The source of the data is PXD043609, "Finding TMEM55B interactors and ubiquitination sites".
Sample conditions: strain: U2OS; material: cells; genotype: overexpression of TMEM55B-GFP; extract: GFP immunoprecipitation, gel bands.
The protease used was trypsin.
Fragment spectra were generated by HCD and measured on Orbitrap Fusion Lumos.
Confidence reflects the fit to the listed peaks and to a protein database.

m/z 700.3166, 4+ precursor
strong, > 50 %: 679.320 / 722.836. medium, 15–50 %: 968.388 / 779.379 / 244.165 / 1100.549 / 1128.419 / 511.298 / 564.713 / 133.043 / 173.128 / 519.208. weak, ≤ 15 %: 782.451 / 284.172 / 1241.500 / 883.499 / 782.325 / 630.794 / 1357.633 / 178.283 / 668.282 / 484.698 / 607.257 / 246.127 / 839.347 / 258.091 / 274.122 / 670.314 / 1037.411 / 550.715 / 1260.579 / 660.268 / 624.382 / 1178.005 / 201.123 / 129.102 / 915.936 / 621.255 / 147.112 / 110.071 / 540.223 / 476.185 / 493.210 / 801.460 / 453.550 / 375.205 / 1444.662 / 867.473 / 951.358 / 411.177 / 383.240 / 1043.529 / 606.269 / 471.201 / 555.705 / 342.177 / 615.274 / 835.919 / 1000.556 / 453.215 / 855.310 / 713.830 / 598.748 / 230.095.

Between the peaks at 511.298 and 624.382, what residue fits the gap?
The peaks are 113.084 apart, matching leucine or isoleucine (L/I) with residue mass 113.084.

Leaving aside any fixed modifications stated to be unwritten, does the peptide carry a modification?
Yes: carbamidomethylation on C2, carbamidomethylation on C10, carbamidomethylation on C15 and carbamidomethylation on C17.

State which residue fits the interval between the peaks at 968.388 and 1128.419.
Peak-to-peak difference 160.031; matches cysteine (C) with carbamidomethylation, residue mass 160.031.

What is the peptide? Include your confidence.
IC(+57.02)HEGANGEC(+57.02)LLSPC(+57.02)GC(+57.02)TGTLGAVHK, 99%

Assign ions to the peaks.
110.071 = immonium H, 129.102 = y1-H2O, 133.043 = immonium C(cam), 147.112 = y1, 173.128 = int LS-CO, 201.123 = int LS, 230.095 = int PC(+57.02)-CO, 246.127 = a2, 258.091 = int PC(+57.02), 274.122 = b2, 284.172 = y2, 383.240 = y3, 411.177 = b3, 453.215 = y13(3+), 453.550 = y13(3+) iso1, 476.185 = b9-NH3(2+), 484.698 = b9(2+), 511.298 = y5, 540.223 = b4, 555.705 = b10-H2O(2+), 564.713 = b10(2+), 621.255 = b11(2+), 624.382 = y6, 630.794 = y12(2+), 668.282 = b6, 670.314 = y13-H2O(2+), 679.320 = y13(2+), 713.830 = y14-H2O(2+), 722.836 = y14(2+), 779.379 = y15(2+), 782.325 = b7, 782.451 = y8, 835.919 = y16(2+), 839.347 = b8, 883.499 = y9, 915.936 = y17(2+), 951.358 = b9-NH3, 968.388 = b9, 1037.411 = b19(2+), 1043.529 = y10, 1100.549 = y11, 1128.419 = b10, 1241.500 = b11, 1260.579 = y12, 1357.633 = y13, 1444.662 = y14